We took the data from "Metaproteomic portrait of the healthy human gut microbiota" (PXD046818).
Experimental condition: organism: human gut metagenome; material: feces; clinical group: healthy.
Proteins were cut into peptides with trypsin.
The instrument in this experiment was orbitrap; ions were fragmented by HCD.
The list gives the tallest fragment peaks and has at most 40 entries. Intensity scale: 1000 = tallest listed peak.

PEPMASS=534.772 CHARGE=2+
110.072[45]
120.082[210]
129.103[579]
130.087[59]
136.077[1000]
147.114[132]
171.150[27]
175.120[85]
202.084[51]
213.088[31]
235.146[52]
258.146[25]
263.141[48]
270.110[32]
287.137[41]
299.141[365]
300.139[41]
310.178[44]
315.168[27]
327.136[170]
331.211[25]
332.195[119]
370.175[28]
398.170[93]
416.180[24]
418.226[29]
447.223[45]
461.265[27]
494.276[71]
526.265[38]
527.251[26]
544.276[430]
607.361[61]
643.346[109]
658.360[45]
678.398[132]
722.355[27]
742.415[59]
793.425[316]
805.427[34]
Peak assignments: y1 (147.11), y3 (332.20), y4 (447.22), y5 (544.28), y6 (643.35), y7 (742.42), b2 (327.14), y1-18 (129.10), y1-17 (130.09), y2-17 (258.15), y3-17 (315.17), y5-17 (527.25), a2 (299.14), parent-17^2 (526.27), int(PD) (213.09), int(YV-28) (235.15), int(YV) (263.14), int(PDG) (270.11), int(PDGQ) (398.17), imm. Y (136.08)
Proposed peptides:
1) YYVVPDGQK (very strong, 99%)
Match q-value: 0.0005
Neutral mass: 1067.529 Da